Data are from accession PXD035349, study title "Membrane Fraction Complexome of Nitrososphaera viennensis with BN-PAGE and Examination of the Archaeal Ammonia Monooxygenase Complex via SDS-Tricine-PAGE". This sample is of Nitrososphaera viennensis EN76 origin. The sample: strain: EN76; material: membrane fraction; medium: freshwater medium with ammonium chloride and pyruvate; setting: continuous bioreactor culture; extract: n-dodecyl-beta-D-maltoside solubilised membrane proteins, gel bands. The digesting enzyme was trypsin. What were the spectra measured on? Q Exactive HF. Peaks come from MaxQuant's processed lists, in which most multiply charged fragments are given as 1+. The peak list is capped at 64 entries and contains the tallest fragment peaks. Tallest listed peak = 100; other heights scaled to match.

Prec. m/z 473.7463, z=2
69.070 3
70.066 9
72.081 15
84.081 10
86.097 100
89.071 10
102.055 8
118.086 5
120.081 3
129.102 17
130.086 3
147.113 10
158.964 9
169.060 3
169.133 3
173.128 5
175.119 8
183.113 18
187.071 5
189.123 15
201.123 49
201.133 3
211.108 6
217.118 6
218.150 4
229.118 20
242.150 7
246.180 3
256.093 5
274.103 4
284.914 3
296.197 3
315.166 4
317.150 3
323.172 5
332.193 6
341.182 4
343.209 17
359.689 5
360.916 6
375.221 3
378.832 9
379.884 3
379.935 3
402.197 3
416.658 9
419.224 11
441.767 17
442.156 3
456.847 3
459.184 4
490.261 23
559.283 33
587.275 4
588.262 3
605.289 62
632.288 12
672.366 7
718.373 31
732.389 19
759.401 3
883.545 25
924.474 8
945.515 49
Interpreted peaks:
72.081 imm V
84.081 imm K-NH3
86.097 imm L/I
102.055 a1
129.102 y1-H2O
130.086 y1-NH3
147.113 y1
187.071 internal-DA
201.123 a2
211.108 b2-H2O
218.150 y2
229.118 b2
256.093 internal-DAS-H2O
274.103 internal-DAS
315.166 y3-NH3
332.193 y3
359.689 y7²⁺
402.197 y4-NH3
419.224 y4
490.261 y5
587.275 y6-H2O
588.262 y6-NH3
605.289 y6
718.373 y7
Likeliest peptide: EVIDASNAK
Confidence in the match: firm, 99%
Chemical formula: C39H67N11O16 | Monoisotopic mass: 945.4767 Da | Precursor error: +1.4 ppm | Intensity explained: 53% | Backbone bonds with an ion: 7 of 8 | Order taken from the database: E1-V2